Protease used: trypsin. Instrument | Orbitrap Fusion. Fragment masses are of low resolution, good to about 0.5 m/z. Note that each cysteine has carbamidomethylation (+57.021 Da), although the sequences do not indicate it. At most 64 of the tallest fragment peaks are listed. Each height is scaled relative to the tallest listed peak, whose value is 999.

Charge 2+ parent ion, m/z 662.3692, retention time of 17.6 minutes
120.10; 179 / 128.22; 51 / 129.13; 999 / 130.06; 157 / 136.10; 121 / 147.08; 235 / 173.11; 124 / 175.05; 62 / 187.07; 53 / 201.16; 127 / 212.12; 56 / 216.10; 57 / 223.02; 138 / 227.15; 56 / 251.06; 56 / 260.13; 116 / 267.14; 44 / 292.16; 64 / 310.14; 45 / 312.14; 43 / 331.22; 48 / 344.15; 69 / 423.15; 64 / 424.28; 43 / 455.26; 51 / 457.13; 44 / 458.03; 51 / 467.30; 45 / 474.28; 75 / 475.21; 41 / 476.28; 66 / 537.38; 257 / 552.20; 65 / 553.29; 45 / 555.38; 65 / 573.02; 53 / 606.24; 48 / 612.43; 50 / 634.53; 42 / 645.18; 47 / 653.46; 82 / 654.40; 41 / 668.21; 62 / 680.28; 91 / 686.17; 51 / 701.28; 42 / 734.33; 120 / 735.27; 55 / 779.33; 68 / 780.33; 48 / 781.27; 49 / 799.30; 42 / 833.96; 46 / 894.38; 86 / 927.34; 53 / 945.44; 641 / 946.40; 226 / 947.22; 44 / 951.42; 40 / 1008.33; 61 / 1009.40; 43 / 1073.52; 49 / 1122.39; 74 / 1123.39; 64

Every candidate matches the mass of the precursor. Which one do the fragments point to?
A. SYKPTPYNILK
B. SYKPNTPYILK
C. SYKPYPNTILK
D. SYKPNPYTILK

(D)

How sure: confident, 99%
Identified fragments: {"129.13": "y1-H2O", "136.10": "imm. Y", "147.08": "y1", "223.02": "a2", "251.06": "b2", "260.13": "y2", "474.28": "y4", "476.28": "b4", "537.38": "y9++", "653.46": "p-H2O++", "734.33": "y6", "735.27": "y6 iso1", "945.44": "y8", "946.40": "y8 iso1", "951.42": "b8", "1073.52": "y9"}